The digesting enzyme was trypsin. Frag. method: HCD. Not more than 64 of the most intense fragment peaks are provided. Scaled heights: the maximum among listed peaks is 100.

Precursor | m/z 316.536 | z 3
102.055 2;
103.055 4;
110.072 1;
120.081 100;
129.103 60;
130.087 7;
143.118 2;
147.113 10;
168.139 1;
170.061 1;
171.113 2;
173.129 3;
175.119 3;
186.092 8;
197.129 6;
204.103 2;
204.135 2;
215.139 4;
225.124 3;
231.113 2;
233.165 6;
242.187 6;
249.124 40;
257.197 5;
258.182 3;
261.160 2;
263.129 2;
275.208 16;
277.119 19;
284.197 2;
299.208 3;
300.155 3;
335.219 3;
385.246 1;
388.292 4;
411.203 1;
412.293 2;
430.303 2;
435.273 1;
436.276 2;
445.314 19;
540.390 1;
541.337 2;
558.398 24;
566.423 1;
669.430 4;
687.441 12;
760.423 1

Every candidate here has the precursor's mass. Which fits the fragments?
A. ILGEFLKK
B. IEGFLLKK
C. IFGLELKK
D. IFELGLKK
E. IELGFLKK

Best fit: D
Matched b and y ions: 4 for A, 4 for B, 5 for C, 7 for D and 3 for E.

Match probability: 99%
Fragment ions: imm. F (120.081) | y1-H2O (129.103) | internal-FE-CO (249.124) | y5 (558.398) | y4 (445.314) | internal-FE (277.119) | y2 (275.208) | y6 (687.441) | y1 (147.113) | y1-NH3 (130.087) | a2 (233.165) | internal-LK (242.187) | y2-H2O (257.197) | y6-H2O (669.430) | y3 (388.292) | internal-ELG (300.155) | y6-H2O 2+ (335.219) | y2-NH3 (258.182) | internal-GLK (299.208) | internal-LG-CO (143.118) | imm. E (102.055) | internal-LGLK (412.293) | b2 (261.160) | internal-LGL (284.197) | internal-LG (171.113)